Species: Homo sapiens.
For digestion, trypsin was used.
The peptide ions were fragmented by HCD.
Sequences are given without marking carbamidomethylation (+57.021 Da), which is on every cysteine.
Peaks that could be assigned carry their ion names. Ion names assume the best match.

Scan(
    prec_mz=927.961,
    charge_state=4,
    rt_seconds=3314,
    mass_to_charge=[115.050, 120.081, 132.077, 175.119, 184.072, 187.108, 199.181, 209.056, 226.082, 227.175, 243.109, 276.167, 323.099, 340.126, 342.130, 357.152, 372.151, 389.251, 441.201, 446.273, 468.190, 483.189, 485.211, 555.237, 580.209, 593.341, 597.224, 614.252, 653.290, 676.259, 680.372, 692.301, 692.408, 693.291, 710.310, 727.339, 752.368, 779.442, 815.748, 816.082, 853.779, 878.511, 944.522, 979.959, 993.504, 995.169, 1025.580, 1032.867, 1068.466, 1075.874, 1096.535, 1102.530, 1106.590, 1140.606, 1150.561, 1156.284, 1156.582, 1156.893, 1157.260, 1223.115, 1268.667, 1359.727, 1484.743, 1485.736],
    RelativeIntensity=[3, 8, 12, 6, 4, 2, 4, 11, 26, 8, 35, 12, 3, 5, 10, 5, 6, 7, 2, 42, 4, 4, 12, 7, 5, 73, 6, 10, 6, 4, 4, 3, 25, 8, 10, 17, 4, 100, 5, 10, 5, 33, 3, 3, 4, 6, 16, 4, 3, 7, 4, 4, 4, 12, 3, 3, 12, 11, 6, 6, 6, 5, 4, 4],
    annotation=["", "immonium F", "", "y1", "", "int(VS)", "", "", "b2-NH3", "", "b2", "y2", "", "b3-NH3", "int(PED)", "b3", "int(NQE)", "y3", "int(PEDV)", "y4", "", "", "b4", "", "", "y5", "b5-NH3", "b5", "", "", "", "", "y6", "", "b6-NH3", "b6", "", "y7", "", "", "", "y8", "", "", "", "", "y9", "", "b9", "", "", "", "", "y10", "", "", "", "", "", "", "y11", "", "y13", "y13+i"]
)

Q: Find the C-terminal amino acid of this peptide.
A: R, that is, arginine.

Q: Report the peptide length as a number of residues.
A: Number of residues: 32.

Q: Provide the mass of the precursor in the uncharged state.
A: Neutral mass: 3707.815 Da; formula: (m/z − 1.00728) × 4.

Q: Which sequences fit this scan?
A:
  NQNQELPEDVNPAKKENYLSEQDFVSVFGITR (confident)

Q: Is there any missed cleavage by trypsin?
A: 2, C-terminal to K14 and K15.

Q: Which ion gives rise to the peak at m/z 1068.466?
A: At m/z 1068.466 the ion is b9, which denotes the first 9 residues (NQNQELPED), charge 1+.